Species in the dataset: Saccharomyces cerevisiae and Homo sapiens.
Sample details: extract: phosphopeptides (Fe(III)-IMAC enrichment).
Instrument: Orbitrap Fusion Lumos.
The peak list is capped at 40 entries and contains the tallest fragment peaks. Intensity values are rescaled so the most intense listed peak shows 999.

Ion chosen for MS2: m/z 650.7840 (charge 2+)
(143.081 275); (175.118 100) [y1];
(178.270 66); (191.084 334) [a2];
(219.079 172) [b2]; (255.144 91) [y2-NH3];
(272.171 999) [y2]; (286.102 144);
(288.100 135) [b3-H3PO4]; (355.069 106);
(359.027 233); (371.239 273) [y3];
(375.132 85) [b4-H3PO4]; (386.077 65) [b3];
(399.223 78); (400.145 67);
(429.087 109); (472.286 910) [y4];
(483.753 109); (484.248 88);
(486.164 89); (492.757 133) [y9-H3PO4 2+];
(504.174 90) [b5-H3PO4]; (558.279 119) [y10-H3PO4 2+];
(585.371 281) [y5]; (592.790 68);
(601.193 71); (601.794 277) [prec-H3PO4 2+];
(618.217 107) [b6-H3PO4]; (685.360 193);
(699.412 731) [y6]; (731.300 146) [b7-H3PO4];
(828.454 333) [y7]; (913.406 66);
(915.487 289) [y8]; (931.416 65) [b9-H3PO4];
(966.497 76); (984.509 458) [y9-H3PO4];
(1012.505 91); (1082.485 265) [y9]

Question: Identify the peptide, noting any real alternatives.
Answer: SMS(+79.97)SENITVPR (firm, 99%)

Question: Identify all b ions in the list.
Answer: b2 and b3.

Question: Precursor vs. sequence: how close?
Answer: Error +0.3 ppm vs. calculated m/z 650.7838.